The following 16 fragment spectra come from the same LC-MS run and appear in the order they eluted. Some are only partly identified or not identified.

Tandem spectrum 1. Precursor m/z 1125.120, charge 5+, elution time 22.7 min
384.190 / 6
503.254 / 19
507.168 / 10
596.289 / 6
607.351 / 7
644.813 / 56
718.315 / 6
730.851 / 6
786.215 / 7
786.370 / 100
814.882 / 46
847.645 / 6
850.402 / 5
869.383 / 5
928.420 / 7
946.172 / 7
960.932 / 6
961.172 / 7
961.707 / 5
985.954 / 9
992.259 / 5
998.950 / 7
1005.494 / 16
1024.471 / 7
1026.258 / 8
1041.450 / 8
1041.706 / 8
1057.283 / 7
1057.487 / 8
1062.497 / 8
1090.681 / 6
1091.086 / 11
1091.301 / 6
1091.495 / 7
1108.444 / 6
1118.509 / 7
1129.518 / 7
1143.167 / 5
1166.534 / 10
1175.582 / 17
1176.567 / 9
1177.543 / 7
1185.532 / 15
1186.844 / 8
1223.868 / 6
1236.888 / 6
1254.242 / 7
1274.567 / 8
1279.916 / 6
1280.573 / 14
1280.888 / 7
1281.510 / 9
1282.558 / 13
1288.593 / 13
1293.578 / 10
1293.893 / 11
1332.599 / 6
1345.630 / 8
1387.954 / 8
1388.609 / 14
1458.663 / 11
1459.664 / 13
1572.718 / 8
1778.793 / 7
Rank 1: unidentified

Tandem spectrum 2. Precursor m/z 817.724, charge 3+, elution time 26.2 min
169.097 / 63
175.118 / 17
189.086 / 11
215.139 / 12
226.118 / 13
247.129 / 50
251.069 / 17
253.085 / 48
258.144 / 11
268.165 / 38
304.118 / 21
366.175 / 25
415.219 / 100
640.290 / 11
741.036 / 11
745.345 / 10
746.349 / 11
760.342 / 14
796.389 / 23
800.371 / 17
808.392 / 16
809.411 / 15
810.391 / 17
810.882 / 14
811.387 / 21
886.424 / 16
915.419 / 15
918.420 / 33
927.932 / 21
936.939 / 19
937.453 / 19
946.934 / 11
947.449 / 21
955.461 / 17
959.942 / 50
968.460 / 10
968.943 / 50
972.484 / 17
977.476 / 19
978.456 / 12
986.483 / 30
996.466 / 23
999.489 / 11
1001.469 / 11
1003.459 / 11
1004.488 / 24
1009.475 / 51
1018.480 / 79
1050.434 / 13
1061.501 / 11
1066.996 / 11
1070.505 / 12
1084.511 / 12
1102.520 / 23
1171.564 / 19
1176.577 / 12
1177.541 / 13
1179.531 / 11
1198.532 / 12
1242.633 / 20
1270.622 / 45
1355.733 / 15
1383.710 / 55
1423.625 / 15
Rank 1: no confident match

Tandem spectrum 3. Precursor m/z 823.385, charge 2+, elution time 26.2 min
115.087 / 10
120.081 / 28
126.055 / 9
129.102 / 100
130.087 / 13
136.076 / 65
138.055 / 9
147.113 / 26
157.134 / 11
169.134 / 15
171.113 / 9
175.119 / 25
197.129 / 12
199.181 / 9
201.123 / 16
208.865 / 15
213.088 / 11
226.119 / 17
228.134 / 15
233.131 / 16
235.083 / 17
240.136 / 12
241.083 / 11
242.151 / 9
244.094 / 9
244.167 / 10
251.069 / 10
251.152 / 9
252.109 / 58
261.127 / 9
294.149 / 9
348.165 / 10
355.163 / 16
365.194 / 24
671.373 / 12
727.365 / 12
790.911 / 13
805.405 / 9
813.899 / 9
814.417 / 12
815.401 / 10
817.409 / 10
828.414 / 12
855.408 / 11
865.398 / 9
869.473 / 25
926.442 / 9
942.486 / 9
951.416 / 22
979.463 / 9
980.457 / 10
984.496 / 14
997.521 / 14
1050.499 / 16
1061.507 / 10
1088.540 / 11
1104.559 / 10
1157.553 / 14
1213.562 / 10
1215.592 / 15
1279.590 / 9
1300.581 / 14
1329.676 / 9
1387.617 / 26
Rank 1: KPVADDTGQATEEER
Chance of being right: 0.60
Other possibilities: another sequence or form, 0.40
Annotated peaks: 175.119 = y1; 727.365 = b7; 1213.562 = b12

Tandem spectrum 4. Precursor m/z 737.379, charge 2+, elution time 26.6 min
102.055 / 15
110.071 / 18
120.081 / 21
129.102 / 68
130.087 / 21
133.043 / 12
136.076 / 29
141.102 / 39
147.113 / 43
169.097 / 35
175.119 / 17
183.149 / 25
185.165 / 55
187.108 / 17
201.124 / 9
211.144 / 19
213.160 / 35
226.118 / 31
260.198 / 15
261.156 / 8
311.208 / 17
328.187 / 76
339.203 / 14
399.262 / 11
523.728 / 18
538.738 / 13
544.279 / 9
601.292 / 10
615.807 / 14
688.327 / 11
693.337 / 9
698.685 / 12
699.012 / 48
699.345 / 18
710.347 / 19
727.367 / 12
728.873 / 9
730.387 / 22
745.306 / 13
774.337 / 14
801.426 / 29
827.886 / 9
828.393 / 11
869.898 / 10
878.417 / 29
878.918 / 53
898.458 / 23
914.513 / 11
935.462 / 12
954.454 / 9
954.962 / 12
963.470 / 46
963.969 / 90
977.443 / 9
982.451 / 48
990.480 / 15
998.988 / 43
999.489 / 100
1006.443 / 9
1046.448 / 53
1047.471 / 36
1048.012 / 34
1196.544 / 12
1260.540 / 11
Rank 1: no reliable match

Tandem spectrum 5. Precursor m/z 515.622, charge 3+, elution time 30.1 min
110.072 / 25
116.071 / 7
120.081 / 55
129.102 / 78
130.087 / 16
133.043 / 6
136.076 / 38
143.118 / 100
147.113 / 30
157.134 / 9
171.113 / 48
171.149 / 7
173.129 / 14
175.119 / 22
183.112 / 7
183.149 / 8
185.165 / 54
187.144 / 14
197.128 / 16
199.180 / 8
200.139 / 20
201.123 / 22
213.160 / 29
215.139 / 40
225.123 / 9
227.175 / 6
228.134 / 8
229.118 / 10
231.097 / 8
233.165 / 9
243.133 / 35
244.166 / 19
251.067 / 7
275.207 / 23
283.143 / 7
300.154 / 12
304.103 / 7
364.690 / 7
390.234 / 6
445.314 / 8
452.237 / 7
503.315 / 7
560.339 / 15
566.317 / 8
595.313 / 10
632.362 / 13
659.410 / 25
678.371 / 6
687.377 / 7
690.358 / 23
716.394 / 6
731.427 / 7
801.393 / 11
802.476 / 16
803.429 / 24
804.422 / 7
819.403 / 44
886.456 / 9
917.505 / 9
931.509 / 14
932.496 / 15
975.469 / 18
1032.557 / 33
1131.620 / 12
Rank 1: NPQVFNSVVDGLKK
Chance of being right: 0.80
Other possibilities: another sequence or form, 0.20
Annotated peaks: 120.081 = immonium F; 129.102 = y1-H2O; 130.087 = y1-NH3; 147.113 = y1; 275.207 = y2; 445.314 = y4; 560.339 = y5; 659.410 = y6

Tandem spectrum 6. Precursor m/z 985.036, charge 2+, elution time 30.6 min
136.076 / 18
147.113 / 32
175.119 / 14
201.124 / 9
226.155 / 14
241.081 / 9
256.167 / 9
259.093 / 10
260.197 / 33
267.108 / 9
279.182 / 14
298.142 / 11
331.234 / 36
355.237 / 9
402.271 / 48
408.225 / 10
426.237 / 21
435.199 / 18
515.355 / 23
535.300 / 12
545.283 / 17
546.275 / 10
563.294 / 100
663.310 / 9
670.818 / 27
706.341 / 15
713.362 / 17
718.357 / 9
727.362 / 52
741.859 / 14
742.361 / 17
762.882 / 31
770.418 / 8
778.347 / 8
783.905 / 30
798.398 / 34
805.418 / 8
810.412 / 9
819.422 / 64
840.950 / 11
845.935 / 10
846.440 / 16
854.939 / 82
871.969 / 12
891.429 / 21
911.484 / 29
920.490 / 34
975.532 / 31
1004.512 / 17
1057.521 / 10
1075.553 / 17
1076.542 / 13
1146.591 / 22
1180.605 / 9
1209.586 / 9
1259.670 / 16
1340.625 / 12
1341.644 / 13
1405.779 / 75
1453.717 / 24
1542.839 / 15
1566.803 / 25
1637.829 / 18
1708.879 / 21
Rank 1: unassigned

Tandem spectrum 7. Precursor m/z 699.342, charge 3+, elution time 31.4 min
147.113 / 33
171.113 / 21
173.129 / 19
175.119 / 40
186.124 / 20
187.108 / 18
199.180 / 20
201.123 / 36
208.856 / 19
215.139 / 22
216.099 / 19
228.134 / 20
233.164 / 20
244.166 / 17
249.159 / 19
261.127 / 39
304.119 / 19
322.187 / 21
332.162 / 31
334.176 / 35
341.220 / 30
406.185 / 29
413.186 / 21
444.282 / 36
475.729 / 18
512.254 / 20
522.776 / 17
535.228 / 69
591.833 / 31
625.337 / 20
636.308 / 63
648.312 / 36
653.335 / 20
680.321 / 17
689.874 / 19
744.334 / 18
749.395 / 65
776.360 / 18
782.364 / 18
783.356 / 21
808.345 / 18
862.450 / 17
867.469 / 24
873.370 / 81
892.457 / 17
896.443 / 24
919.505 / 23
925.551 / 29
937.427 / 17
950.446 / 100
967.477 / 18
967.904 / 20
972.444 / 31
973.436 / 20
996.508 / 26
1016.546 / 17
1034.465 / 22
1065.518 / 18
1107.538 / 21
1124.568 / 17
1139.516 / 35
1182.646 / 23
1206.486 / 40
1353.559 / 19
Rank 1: none found
Part of the spectrum fits: LAHAGADIIGINC[Carbamidomethyl]HFGPDEC[Carbamidomethyl]IEAC[Carbamidomethyl]R/4 at m/z 699.82, with 175.119 = y1; 322.187 = b3; 406.185 = y3; 535.228 = y4; 636.308 = b7; 648.312 = y5; 749.395 = b8; 808.345 = y6; 919.505 = b10; 1206.486 = y10; 1353.559 = y11

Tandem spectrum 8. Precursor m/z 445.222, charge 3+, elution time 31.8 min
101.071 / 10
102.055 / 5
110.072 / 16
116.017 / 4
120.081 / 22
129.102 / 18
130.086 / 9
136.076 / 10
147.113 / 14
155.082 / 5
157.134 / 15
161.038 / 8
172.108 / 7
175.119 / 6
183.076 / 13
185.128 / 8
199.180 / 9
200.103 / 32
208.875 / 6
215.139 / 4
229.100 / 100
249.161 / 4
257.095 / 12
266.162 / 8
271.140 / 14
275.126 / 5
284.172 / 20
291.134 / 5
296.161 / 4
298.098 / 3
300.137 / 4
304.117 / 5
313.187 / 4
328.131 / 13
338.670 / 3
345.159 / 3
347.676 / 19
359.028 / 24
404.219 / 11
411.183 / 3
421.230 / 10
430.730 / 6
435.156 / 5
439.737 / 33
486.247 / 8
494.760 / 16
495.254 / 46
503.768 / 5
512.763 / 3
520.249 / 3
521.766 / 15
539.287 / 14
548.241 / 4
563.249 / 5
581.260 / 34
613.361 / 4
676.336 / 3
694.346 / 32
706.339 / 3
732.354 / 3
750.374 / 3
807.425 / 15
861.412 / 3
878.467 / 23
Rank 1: no peptide assigned

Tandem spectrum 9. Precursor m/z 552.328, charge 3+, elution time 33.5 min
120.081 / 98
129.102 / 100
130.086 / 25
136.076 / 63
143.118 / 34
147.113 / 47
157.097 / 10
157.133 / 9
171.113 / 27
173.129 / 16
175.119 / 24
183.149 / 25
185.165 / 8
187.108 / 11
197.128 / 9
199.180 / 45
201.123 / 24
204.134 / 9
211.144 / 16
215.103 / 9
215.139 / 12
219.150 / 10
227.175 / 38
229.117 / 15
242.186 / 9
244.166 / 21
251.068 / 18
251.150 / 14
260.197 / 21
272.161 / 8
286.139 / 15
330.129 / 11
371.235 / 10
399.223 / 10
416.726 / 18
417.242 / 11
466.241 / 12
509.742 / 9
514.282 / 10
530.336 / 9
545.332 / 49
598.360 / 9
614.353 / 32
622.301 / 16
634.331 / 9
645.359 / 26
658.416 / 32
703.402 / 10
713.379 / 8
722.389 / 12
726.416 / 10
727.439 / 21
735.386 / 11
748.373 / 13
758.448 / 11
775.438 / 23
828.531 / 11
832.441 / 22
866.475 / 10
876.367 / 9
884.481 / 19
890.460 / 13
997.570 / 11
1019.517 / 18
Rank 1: IKIDAGAGTGLVGIELK
Chance of being right: 0.98
Annotated peaks: 129.102 = y1-H2O; 130.086 = y1-NH3; 147.113 = y1; 242.186 = b2; 260.197 = y2; 371.235 = y3-H2O; 598.360 = b6; 658.416 = y6; 726.416 = b8; 828.531 = y8; 866.475 = b10-H2O; 884.481 = b10; 997.570 = b11

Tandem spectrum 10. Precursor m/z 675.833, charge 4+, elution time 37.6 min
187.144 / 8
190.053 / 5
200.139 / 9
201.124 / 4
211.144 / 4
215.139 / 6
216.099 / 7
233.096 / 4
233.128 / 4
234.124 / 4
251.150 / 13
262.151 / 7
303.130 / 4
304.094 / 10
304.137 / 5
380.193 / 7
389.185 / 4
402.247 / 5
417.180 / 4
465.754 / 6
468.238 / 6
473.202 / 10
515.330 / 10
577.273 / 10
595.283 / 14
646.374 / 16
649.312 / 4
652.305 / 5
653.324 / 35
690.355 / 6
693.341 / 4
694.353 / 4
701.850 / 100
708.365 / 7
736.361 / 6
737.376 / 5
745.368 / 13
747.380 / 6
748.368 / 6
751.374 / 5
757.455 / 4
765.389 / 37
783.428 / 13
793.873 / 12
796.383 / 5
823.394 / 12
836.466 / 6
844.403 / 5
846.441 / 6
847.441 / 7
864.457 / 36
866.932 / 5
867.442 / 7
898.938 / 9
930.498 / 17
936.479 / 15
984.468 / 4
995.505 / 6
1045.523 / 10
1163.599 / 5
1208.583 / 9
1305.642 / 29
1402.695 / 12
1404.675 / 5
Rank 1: no peptide assigned
Part of the spectrum fits: LHENTIGVMTNSPPYDFHMLNLR/4 at m/z 675.58, with 251.150 = b2; 380.193 = b3; 402.247 = y3; 515.330 = y4; 595.283 = b5; 646.374 = y5; 708.365 = b6; 765.389 = b7; 783.428 = y6; 864.457 = b8; 930.498 = y7; 1045.523 = y8; 1208.583 = y9; 1305.642 = y10; 1402.695 = y11

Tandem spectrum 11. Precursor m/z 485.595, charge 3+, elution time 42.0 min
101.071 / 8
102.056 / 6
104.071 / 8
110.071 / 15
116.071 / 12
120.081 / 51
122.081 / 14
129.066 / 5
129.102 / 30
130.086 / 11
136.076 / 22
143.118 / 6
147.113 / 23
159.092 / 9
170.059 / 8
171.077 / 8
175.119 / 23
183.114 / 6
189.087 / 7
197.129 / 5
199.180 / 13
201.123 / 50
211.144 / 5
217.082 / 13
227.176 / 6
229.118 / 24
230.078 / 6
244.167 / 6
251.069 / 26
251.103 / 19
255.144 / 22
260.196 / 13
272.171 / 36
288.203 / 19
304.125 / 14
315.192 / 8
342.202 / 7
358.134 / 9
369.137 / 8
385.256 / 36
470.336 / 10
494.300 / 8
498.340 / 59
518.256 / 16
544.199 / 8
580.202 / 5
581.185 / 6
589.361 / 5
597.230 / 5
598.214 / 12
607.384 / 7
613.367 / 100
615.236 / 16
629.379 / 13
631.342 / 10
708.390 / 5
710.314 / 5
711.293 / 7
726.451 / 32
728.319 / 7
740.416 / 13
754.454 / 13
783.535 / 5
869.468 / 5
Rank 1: not identified

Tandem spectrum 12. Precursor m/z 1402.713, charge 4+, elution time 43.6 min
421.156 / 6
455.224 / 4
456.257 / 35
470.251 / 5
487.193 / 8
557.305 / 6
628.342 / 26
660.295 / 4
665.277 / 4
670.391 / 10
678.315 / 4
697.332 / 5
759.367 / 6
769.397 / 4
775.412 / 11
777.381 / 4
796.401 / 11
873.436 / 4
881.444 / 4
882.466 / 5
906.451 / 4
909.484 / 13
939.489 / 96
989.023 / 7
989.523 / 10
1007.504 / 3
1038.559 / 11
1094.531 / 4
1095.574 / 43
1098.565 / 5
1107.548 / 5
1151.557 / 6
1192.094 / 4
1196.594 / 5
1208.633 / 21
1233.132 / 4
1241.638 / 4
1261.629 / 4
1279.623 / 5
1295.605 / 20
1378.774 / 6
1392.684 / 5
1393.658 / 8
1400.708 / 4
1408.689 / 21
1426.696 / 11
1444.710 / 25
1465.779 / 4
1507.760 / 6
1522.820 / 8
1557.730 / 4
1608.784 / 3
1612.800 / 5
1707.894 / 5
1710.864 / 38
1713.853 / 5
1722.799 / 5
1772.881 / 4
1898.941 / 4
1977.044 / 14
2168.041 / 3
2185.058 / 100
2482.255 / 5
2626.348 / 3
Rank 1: unidentified

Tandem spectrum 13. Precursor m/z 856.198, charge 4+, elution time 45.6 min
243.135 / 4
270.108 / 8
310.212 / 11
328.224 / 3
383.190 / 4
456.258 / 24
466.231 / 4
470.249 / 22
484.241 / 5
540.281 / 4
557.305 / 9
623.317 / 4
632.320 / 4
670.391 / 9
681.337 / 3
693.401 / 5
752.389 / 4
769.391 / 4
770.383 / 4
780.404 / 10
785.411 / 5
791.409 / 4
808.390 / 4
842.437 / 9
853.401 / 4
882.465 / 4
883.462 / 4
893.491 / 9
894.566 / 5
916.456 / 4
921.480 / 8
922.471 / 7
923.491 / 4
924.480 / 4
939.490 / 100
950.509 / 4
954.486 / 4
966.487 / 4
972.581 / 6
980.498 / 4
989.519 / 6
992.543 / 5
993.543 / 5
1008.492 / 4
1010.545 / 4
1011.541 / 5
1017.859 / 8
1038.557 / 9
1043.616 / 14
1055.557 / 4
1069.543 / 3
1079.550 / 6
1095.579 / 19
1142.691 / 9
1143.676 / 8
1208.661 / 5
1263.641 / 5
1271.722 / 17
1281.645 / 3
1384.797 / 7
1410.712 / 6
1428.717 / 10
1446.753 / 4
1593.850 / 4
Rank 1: EIQPGESPYSVVKDSLVFTDSSLDVNILNKK
Chance of being right: 0.35
Other possibilities: another sequence or form, 0.65
Annotated peaks: 243.135 = b2; 923.491 = y25 3+; 1017.859 = y28 3+; 1143.676 = y10; 1446.753 = y13; 1593.850 = y14

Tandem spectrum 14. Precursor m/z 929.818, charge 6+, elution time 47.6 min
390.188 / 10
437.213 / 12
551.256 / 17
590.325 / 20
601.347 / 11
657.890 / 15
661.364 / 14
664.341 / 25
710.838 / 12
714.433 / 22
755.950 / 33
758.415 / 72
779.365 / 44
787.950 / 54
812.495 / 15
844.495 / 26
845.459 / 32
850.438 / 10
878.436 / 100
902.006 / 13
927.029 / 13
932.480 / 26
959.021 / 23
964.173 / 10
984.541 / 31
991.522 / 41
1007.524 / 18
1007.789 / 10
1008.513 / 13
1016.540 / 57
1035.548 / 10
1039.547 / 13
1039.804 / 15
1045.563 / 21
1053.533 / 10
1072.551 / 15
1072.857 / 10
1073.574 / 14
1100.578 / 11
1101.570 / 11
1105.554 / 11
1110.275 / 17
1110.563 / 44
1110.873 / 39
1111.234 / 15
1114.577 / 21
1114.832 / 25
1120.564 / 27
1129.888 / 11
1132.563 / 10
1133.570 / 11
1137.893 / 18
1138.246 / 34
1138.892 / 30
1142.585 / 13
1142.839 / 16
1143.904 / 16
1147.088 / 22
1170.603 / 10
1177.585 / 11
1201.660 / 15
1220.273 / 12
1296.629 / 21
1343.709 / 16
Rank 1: no peptide assigned

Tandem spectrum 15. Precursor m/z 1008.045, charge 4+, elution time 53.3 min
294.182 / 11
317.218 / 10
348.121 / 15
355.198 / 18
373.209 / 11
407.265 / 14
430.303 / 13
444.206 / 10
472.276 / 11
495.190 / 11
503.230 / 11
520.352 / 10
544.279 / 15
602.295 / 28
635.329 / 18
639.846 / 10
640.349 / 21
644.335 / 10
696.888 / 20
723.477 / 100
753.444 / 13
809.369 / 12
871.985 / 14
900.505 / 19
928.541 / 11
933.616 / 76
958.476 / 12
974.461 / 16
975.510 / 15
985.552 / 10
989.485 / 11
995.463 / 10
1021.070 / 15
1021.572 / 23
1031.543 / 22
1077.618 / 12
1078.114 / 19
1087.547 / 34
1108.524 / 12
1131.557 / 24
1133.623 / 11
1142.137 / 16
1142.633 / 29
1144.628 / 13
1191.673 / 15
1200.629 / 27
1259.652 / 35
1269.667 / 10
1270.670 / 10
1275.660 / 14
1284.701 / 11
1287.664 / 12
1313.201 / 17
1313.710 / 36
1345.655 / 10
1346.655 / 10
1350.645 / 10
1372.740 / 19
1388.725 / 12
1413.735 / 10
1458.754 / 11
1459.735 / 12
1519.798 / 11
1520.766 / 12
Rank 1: not identified

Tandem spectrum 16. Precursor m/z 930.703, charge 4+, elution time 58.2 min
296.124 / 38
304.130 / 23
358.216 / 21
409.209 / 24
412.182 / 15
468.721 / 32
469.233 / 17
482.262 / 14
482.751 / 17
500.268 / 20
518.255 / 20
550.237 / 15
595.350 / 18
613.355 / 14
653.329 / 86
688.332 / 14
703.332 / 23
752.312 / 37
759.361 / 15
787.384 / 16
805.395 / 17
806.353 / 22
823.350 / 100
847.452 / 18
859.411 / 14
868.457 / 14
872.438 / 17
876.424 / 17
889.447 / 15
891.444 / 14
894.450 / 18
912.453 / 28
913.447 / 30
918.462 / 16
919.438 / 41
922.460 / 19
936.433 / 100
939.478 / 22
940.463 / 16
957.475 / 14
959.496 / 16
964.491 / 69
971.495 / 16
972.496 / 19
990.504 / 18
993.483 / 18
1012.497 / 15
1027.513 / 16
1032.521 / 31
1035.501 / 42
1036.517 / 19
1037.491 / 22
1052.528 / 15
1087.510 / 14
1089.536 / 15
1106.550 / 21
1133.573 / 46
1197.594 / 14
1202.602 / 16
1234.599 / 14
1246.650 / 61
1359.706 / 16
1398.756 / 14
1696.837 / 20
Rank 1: unknown

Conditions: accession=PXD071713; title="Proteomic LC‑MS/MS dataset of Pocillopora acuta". The analysed material came from Pocillopora acuta. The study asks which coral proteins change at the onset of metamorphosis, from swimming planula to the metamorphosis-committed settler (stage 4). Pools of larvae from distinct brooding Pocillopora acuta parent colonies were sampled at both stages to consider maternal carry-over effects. Conditions of this sample: material: whole larvae (pool of 10); time: planula larva. Digested with trypsin. Precursors were fragmented using HCD; instrument: Q Exactive HF.